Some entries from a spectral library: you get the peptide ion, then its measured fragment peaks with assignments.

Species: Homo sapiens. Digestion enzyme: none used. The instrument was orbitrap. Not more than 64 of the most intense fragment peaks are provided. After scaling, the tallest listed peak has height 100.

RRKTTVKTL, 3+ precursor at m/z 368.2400
110.0713 [9]
120.0656 [2]
120.0808 [3]
129.1022 [60]
132.1019 [21] [y1]
151.0866 [2]
157.1085 [3] [b2++]
169.1335 [4]
187.1441 [6]
221.1559 [2] [b3++]
233.1498 [10] [y2]
254.1615 [4]
271.1878 [3]
292.4987 [7]
300.1904 [5]
309.8666 [10]
311.1576 [3]
313.1975 [6] [b5-H2O++]
327.2145 [4]
330.8406 [26]
333.2283 [3]
371.2461 [4]
405.2587 [3]
424.2780 [3] [b3-NH3]
426.7801 [4] [b7-H2O++]
429.2703 [6]
446.2842 [2]
446.7772 [3]
463.7975 [3]
464.3135 [4]
473.3007 [2]
582.3463 [3]
598.3801 [3]
608.3611 [3]
615.4051 [10] [a5]
625.3889 [2] [b5-H2O]
626.3732 [4] [b5-NH3]
643.4008 [12] [b5]
655.4258 [4]
670.4464 [11]
680.4121 [3]
683.4193 [3]
697.4462 [34]
700.4480 [3]
714.4708 [69] [a6]
725.4423 [18] [b6-NH3]
742.4694 [24] [b6]
759.4954 [41]
811.5147 [3]
826.5368 [7]
853.5347 [19] [b7-NH3]
870.5621 [100] [b7]
888.5745 [11]
909.5737 [32]
918.5635 [5]
935.5875 [25]
943.6160 [23] [a8]
953.6010 [23] [b8-H2O]
971.6097 [37] [b8]
979.5147 [3]
989.6213 [43]
1038.6882 [8]
1056.6979 [21]
1103.5911 [13]
Reliability: 99%